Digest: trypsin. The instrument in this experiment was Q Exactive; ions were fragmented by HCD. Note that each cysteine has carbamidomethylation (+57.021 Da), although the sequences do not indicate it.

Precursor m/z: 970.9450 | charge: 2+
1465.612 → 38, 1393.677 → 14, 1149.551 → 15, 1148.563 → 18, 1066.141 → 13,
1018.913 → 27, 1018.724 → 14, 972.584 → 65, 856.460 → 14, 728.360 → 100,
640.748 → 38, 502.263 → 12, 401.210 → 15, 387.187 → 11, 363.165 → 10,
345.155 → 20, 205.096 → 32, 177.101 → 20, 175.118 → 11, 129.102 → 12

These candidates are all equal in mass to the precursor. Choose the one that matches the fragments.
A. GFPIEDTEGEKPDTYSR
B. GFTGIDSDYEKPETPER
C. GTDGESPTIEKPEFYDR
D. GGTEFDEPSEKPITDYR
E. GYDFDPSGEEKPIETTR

Choose B, GFTGIDSDYEKPETPER.

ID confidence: high, 99%
Ion assignments: 175.118 -> y1 | 177.101 -> a2 | 205.096 -> b2 | 345.155 -> b4-18 | 363.165 -> b4 | 387.187 -> internal TGID | 401.210 -> y3 | 502.263 -> y4 | 728.360 -> y6 | 856.460 -> y7 | 1148.563 -> y9